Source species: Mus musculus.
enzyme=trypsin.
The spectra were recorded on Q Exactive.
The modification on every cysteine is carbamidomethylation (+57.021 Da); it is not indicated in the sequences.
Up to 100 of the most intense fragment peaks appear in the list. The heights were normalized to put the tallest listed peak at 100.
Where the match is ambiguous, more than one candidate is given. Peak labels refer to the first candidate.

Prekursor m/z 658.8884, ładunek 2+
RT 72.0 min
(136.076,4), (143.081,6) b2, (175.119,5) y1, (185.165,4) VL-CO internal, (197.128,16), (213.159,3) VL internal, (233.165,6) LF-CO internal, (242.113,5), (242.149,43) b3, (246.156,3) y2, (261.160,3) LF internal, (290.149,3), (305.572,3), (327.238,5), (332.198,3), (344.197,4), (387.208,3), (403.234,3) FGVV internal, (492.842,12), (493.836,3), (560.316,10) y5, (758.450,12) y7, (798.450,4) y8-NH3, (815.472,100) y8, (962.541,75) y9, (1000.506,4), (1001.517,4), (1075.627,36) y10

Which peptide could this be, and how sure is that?
AAVLFGVVNTVAR, 0.99

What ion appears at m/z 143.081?
For m/z 143.081, the assignment is b2: the first 2 residues (AA), charge 1+.